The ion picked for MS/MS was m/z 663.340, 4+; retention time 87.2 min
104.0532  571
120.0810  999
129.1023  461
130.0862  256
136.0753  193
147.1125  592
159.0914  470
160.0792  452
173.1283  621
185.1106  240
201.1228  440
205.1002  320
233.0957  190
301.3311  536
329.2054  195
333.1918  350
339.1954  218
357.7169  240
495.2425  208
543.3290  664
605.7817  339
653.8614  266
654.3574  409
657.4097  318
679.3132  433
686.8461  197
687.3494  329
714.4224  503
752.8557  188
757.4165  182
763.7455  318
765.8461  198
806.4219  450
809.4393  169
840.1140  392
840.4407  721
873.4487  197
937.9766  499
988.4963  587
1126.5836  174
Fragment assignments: 120.0810 imm. F, 129.1023 y1-H2O, 130.0862 y1-NH3, 147.1125 y1, 329.2054 y6++, 357.7169 y7++, 495.2425 b4, 543.3290 y5-NH3, 605.7817 b10++, 657.4097 y6, 679.3132 b11++, 714.4224 y7, 752.8557 b12++
Sequences that fit:
1. NSRHPIFNEDFFFDGLGPASVRK - fairly confident, 90%
Modified residues: none
Molecular formula: C121H176N34O34
Bonds covered: 7 of 22
Protein match: C2 calcium-dependent domain-containing protein 4C (C2cd4c, Q5HZI2)
Measured neutral mass: 2649.331 Da
Stretches of unproven order: N1-H4, P5-D10, F13-L16, P18-R22

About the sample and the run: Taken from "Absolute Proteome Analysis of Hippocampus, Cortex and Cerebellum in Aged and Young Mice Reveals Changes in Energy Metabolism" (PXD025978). The sample material stems from Mus musculus. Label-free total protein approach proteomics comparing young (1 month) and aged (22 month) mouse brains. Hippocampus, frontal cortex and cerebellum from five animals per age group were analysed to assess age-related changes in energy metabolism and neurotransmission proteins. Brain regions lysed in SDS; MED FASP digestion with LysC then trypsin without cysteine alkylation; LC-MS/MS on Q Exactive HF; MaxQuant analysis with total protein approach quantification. Conditions of this sample: strain: C57BL/10J; extract: SDS lysate, MED FASP LysC and trypsin digest. Digestion of the proteins employed trypsin. MS instrument: Q Exactive HF | fragmentation: HCD.